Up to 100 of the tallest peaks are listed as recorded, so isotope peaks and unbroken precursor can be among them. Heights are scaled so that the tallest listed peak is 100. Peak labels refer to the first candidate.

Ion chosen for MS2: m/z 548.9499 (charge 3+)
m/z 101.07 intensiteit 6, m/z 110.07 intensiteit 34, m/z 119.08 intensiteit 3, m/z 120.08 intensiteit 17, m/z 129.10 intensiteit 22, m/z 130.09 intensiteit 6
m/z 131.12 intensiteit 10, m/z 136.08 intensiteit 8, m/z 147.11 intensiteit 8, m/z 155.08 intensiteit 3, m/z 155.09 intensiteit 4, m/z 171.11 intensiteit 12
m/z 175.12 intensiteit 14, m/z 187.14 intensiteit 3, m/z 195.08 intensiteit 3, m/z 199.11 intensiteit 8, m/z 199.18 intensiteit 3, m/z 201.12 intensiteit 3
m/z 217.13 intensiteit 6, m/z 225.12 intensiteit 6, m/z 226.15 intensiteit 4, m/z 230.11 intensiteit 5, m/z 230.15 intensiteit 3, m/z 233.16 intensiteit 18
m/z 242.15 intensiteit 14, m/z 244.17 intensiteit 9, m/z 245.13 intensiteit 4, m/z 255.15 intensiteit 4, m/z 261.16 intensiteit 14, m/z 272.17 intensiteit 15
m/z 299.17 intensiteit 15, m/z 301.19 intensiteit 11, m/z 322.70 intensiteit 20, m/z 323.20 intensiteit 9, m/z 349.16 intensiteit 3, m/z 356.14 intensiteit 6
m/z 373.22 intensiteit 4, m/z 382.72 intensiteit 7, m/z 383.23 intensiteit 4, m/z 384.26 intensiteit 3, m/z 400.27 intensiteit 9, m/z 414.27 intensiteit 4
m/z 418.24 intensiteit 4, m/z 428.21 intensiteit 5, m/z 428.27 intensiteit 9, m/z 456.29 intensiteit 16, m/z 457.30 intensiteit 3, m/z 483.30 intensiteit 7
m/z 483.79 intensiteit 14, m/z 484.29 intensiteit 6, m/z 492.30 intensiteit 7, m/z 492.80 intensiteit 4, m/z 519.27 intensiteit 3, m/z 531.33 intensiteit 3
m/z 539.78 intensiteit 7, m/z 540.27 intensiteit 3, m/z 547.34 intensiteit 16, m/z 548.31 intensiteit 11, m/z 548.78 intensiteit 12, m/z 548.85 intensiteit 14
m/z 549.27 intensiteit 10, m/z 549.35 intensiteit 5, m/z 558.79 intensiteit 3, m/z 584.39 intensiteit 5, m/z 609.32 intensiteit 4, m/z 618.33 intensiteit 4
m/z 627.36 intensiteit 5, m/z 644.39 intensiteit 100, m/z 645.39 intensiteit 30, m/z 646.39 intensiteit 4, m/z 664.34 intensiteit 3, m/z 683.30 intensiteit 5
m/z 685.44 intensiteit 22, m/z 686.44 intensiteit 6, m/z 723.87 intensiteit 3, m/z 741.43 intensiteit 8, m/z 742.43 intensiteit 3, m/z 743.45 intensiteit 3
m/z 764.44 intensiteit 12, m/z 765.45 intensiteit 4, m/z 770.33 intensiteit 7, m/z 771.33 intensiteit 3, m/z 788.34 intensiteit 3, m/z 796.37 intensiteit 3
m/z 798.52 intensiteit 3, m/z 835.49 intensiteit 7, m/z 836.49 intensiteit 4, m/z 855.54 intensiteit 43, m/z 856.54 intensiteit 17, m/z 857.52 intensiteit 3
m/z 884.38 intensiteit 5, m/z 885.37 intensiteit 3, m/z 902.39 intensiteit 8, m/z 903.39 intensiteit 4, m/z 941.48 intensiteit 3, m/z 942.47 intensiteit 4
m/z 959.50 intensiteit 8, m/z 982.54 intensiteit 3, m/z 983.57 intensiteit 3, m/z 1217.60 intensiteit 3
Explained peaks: y1 +R (175.12); y2 +P (272.17); y3 +K (400.27); y4 +F (547.34); y5 +P (644.39); y5²⁺ (322.70); y6 +V (743.45); y10²⁺ (558.79); y11²⁺ +T (609.32); y13²⁺ +TQ (723.87); b2 +TP (199.11); b4 +TQ (428.21); b8 (788.34); b9 +N (902.39); y2-NH3 (255.15); y5-NH3 (627.36); y12-H2O²⁺ (664.34); b7-H2O (683.30); b8-H2O (770.33); b9-H2O (884.38); b9-NH3 (885.37); a2 (171.11); internal PFK (373.22); Imm-Q (101.07); Imm-F (120.08); y5²⁺ isotope (323.20); y5 isotope (645.39); b8-H2O isotope (771.33); b9 isotope (903.39)
Leading candidate: TPTQTN(+0.98)GSNVPFKPR
Match probability: 0.95
Modifications: deamidation on N6
Chemical formula: C71H113N21O24
Mass error: +0.7 ppm
Matched intensity: 37%
Cleavages seen: 10 of 14
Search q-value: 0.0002

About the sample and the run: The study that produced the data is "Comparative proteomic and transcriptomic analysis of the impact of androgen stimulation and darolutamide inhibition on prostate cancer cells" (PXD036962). Sample origin: Homo sapiens. Sample conditions: strain: VCaP; material: prostate cancer cell line. Protease used: trypsin. Tandem mass spectra were obtained on Q Exactive Plus by means of HCD fragmentation.